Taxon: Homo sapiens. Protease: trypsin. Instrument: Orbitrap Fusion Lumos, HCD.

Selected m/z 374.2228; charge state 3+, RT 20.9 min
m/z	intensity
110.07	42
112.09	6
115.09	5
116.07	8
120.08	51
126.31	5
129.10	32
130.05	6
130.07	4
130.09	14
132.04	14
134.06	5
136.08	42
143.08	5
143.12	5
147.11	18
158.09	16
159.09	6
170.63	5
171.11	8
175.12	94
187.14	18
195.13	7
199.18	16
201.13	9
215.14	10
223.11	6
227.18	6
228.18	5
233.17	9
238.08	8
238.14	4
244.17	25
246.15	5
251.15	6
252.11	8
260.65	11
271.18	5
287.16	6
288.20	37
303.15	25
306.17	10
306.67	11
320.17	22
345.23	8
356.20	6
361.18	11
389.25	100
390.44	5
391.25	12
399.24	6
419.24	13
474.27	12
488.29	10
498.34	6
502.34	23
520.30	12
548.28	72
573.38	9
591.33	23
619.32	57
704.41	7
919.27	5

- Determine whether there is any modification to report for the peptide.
  The answer is no.

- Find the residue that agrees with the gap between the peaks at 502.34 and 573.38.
  The residue matching the gap of 71.04 is alanine (A), residue mass 71.04.

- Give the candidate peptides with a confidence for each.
  YRVEALTLR
Conf.: secure

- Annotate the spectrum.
  112.09 R-17 immonium; 136.08 Y immonium; 158.09 y1-17; 175.12 y1; 187.14 int. LT-28; 195.13 y3^2; 215.14 int. LT; 271.18 y2-17; 288.20 y2; 303.15 b2-17; 320.17 b2; 389.25 y3; 391.25 a3; 419.24 b3; 502.34 y4; 548.28 b4; 573.38 y5; 591.33 a5; 619.32 b5

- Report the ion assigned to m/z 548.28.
  The m/z 548.28 peak is b4, meaning the first 4 residues (YRVE), charge 1+.

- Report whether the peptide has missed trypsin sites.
  After R2; 1 in total.

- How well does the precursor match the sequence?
  The error is +5.8 ppm, given a calculated m/z of 374.2206.

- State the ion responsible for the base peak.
  The peak at m/z 389.25 is assigned to y3, which represents the last 3 residues (TLR), charge 1+.